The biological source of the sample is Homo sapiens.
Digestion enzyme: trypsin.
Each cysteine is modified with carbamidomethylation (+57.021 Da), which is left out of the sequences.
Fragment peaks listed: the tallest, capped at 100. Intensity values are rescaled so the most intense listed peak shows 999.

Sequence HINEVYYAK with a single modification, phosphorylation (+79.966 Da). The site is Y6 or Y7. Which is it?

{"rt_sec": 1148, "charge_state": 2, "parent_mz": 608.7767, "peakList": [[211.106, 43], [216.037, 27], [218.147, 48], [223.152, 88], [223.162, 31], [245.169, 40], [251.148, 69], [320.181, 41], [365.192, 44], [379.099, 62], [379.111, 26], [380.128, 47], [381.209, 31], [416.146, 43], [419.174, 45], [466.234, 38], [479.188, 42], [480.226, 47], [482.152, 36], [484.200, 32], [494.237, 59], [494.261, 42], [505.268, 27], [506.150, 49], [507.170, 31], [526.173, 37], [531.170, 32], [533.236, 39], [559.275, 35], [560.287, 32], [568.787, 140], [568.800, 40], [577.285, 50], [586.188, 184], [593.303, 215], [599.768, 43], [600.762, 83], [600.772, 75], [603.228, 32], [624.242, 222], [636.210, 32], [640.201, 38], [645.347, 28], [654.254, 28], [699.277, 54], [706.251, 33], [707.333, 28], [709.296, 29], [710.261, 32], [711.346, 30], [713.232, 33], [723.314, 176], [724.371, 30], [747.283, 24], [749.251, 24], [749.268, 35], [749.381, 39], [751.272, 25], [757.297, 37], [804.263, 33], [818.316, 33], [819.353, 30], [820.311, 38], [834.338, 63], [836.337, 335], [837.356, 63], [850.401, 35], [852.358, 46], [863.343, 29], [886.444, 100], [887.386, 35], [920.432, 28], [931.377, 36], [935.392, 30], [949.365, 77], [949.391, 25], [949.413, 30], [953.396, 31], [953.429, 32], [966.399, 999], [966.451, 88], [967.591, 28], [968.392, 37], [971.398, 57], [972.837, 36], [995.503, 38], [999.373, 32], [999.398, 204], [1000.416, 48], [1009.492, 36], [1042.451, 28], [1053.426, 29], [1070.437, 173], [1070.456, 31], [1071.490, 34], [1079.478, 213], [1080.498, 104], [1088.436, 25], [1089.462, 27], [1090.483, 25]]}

The modified residue is Y6: HINEVY[Phospho]YAK. Y6 accounts for y(3) at 381.209 and b(6) at 836.337, which Y7 cannot do.

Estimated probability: 0.98
Assignments: 966.399 = y(7) | 836.337 = b(6) | 624.242 = y(4) | 593.303 = b(5) | 1079.478 = y(8) | 999.398 = b(7) | 586.188 = internal NEVY[Phospho] | 723.314 = y(5) | 1070.437 = b(8) | 223.152 = a(2) | 949.365 = y(7)-17 | 251.148 = b(2) | 834.338 = y(6)-18 | 494.237 = b(4) | 971.398 = a(7) | 218.147 = y(2) | 852.358 = y(6) | 365.192 = b(3) | 599.768 = prec-18^2 | 818.316 = b(6)-18 | 381.209 = y(3) | 1053.426 = b(8)-17